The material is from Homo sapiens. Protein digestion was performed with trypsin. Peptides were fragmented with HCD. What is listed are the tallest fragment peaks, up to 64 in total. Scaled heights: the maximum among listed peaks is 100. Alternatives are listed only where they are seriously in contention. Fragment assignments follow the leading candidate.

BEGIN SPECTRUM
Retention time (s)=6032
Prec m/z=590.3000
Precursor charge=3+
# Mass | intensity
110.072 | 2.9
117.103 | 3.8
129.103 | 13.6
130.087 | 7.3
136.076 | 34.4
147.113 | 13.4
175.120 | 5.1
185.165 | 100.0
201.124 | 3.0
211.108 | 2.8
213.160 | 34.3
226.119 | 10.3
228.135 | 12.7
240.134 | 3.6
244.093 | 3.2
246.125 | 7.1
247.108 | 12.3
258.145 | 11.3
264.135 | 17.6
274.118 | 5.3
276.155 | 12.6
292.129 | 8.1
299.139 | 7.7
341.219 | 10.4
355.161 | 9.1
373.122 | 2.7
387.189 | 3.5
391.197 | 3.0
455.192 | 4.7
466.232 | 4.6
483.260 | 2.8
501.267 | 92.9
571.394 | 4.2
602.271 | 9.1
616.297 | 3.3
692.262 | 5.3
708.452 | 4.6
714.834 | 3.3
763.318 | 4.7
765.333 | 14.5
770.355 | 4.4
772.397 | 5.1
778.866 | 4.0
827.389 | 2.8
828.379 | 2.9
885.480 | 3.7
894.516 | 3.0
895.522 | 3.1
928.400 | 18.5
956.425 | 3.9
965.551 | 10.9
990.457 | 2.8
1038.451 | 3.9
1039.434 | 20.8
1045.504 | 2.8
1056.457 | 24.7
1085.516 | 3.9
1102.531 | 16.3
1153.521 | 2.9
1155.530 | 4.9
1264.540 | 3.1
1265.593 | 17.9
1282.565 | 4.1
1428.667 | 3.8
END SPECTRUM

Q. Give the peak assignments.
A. 147.113 is y1 +K | 276.155 is y2 +E | 501.267 is y4 +PQ | 616.297 is y5 +D | 772.397 is y6 +R | 885.480 is y7 +L | 1045.504 is y8 +C[Carbamidomethyl] | 1102.531 is y9 +G | 1265.593 is y10 +Y | 1428.667 is y11 +Y | 714.834 is y11++ | 778.866 is y12++ +Q | 213.160 is b2 +IV | 341.219 is b3 +Q | 129.103 is y1-H2O | 130.087 is y1-NH3 | 258.145 is y2-H2O | 387.189 is y3-NH3 | 483.260 is y4-H2O | 770.355 is y12-NH3++ | 185.165 is a2 | 226.119 is internal-PQ | 228.135 is internal-VQ | 264.135 is internal-QY-CO | 292.129 is internal-QY | 355.161 is internal-PQE | 391.197 is internal-VQY | 455.192 is internal-QYY | 136.076 is imm(Y)

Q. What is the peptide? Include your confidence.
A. IVQYYGC[Carbamidomethyl]LRDPQEK
Match confidence: 0.90

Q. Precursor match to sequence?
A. Using the theoretical m/z of 590.2944, one obtains an error of +9.5 ppm.